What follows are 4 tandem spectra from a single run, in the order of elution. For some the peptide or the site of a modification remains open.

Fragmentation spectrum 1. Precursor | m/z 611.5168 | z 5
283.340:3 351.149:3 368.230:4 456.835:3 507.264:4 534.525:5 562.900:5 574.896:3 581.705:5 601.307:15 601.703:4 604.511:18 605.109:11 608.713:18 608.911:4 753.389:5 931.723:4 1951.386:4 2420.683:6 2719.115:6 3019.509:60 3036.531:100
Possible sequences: no reliable match

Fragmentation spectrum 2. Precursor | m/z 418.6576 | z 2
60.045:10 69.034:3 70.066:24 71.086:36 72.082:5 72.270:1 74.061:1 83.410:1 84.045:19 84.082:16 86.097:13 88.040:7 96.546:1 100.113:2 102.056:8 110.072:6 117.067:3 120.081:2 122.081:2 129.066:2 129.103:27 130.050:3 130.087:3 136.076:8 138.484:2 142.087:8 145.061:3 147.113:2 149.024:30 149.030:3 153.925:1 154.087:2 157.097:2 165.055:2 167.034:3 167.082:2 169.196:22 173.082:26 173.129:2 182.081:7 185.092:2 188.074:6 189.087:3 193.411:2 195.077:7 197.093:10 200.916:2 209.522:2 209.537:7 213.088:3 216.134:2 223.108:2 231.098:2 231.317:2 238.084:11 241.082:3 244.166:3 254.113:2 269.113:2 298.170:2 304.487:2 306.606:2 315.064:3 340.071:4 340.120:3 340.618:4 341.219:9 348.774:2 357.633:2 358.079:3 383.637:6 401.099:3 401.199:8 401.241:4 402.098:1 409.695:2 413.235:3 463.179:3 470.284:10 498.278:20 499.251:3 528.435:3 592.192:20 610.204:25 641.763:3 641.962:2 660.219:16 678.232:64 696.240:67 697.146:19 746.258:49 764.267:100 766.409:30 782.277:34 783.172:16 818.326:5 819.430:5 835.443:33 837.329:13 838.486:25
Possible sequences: no reliable match

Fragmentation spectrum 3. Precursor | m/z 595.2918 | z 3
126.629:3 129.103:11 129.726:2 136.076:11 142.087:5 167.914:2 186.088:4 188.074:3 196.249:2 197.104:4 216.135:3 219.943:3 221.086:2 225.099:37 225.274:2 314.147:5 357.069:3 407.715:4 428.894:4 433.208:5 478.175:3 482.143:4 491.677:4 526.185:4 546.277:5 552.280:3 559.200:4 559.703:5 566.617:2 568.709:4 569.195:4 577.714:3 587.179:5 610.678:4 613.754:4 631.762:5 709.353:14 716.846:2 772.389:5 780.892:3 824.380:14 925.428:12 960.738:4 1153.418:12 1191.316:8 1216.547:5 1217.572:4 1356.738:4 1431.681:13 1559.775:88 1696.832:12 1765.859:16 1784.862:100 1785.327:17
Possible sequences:
1) SHKSKYQTDLYERE (0.98)
Fragment ions: 433.208 y(3) | 709.353 y(5) | 824.380 y(6) | 925.428 y(7) | 1216.547 y(9) | 1431.681 y(11) | 1559.775 y(12) | 1696.832 y(13) | 225.099 b(2) | 197.104 a(2) | 216.135 int. KS | 136.076 imm(Y)

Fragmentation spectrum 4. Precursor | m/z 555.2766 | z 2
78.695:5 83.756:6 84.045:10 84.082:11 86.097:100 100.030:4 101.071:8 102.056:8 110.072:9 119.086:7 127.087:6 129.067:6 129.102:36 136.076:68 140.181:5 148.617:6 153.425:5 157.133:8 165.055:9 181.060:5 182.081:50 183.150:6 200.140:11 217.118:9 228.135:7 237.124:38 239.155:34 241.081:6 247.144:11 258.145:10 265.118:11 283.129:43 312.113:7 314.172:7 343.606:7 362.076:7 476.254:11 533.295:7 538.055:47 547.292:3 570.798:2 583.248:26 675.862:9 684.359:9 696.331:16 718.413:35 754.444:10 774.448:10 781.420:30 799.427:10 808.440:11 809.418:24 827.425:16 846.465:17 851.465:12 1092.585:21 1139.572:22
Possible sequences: unidentified

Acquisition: The sample comes from Homo sapiens. Proteogenomic study of the MHC class I immunopeptidome of primary non-small cell lung cancer tumors, using sample-specific RNA-seq databases to identify MHC I-associated peptides and classify them as mutated or unmutated tumor antigens. All runs are tumor samples from individual patients, some injected twice, with no treatment or control groups. Sample conditions: material: lung tumor tissue; clinical group: non-small cell lung carcinoma; extract: MHC class I immunoprecipitation (W6/32), eluted peptides. The peptides were not produced by a protease digestion step. Acquisition instrument: orbitrap.